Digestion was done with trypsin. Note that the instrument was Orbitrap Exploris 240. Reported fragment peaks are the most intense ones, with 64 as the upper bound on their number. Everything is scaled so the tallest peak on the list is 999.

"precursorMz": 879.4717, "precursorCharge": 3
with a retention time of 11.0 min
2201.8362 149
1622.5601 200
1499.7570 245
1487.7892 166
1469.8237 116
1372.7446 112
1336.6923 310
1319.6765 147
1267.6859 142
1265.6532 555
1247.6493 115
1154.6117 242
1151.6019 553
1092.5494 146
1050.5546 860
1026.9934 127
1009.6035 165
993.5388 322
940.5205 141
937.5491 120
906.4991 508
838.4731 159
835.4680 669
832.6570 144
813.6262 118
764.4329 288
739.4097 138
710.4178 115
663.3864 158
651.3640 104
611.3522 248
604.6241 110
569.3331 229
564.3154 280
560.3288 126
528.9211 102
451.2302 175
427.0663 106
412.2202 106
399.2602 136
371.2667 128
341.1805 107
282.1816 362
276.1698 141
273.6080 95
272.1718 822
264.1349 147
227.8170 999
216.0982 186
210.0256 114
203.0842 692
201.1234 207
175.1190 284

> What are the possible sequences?
ISVVKGPQTVQYANTGSAATVIFER (very high, 99%)

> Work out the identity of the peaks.
175.12 (y1) | 201.12 (b2) | 216.10 (internal-NT) | 282.18 (b3-18) | 371.27 (a4) | 399.26 (b4) | 451.23 (y3) | 560.33 (b11-18^2) | 564.32 (y4) | 569.33 (b11^2) | 663.39 (y5) | 764.43 (y6) | 835.47 (y7) | 906.50 (y8) | 993.54 (y9) | 1009.60 (b10) | 1050.55 (y10) | 1151.60 (y11) | 1247.65 (y12-18) | 1265.65 (y12) | 1319.68 (y13-17) | 1336.69 (y13) | 1499.76 (y14)

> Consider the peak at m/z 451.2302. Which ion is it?
m/z 451.2302: y3, the last 3 residues (FER), charge 1+.

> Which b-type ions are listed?
b2, b4, b10 and b11.

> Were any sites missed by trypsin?
After K5; 1 in total.

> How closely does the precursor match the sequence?
A theoretical m/z of 879.4729 puts the error at -1.4 ppm.